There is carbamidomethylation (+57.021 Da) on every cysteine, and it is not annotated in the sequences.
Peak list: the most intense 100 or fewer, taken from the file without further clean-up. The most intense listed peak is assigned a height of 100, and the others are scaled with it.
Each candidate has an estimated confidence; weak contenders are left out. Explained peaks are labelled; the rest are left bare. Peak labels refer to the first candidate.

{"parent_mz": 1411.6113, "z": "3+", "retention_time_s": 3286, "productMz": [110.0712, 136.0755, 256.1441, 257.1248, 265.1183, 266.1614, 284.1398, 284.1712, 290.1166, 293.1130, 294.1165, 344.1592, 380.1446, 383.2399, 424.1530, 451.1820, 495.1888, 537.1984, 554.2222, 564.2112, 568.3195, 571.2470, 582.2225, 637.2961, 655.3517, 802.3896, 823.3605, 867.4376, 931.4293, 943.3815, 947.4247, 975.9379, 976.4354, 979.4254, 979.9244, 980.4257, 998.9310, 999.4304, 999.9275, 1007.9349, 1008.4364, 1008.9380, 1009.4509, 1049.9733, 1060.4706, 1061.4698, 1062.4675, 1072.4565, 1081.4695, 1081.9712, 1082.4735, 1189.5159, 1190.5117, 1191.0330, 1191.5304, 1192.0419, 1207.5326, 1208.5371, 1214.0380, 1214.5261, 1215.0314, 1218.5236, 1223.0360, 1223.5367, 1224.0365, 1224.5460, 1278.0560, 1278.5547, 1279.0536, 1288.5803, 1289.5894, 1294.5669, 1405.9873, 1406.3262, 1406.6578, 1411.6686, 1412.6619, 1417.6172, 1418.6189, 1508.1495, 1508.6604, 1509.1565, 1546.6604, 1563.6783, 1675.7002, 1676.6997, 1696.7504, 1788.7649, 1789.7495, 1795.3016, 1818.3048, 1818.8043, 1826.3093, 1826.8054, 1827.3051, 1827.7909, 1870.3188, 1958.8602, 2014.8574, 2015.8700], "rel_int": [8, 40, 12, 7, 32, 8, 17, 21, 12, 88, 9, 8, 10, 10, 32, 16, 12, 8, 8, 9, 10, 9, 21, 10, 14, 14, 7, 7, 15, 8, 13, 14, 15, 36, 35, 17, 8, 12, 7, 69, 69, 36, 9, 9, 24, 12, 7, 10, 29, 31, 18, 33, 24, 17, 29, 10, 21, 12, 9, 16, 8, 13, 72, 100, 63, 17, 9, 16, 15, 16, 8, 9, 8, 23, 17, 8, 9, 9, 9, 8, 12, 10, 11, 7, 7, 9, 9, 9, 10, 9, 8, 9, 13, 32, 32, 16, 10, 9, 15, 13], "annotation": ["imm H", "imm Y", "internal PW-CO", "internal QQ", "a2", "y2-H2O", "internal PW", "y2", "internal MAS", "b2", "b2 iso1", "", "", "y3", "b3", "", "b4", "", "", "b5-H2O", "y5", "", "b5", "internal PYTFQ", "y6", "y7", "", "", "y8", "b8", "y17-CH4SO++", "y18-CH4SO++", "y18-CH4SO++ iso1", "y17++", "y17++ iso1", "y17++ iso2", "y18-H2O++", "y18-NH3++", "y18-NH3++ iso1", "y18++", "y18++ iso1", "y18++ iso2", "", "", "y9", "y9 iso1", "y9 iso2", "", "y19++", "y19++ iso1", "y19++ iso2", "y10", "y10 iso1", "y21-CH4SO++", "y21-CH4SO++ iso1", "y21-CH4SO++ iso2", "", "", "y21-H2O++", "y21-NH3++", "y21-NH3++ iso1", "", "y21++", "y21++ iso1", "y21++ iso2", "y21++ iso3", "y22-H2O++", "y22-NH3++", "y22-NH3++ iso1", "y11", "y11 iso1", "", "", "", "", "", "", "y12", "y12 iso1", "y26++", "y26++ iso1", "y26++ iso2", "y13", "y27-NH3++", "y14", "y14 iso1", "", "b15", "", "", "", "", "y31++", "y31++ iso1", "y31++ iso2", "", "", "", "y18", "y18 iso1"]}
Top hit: YEMASPYTFQGEQQQPWFGPGQEEEVEEEM[Oxidation]SGQVHK, 99%
PTMs: oxidation on M30
Formula: C185H262N46O65S2
Monoisotopic mass: 4231.8052 Da
Precursor error: +1.6 ppm
Share of listed intensity explained: 83%
Cleavages seen: 22 of 35
Observed mass: 4231.812 Da
Residues the ladder does not order: Y1-E2, P6-T8, F9-Q10, G11-Q15, P16-W17, P20-Q22, G32-Q33, H35-K36

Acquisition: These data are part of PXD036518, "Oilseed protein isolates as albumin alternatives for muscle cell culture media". Conditions of this sample: organism: Brassica napus; material: rapeseed protein isolate; extract: alkaline extraction, acid precipitation, soluble at pH 7.2, ultrafiltration 3 kDa. The proteins were cleaved with trypsin. Fragmentation by HCD; spectra measured on Orbitrap Exploris 480.